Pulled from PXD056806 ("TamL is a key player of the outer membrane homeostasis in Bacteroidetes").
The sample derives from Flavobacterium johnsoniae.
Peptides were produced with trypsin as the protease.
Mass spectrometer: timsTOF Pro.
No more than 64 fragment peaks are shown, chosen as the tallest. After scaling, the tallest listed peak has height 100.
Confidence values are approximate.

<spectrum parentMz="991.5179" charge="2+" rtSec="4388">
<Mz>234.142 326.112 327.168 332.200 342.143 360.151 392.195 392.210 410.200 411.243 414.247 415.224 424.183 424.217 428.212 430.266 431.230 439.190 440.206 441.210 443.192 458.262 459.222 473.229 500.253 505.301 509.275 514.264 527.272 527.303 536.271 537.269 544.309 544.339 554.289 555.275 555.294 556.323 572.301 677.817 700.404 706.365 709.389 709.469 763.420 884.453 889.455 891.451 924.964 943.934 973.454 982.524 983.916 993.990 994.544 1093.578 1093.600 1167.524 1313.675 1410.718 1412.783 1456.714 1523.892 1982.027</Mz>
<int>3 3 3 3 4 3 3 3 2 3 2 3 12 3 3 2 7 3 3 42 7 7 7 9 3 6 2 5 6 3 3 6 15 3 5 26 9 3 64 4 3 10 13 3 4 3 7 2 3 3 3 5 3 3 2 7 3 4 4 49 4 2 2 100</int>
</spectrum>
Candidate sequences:
  NSGTVLPGYTPSVGFLGTSK (prob. 90%)
Theoretical neutral mass: 1981.0157 Da; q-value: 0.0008; Source protein: Protein involved in gliding motility SprA (SAMN05444388_101261, A0A1M5G5I4); Neutral mass: 1981.021 Da; Residues the ladder does not order: N1-T4, G8-Y9, T10-V13, G14-F15, G17-T18, S19-K20
Interpreted peaks: y2 (234.142); b4-H2O (342.143); b4 (360.151); y4 (392.210); internal-LPGY (431.230); b5-H2O (441.210); b5 (459.222); y5 (505.301); a6 (544.309); b6-H2O (554.289); b6-NH3 (555.275); b6 (572.301); y7 (709.389); b9 (889.455); b10-NH3 (973.454); precursor-H2O^2 (982.524); y11 (1093.578); y13 (1313.675); y14 (1410.718); precursor (1982.027)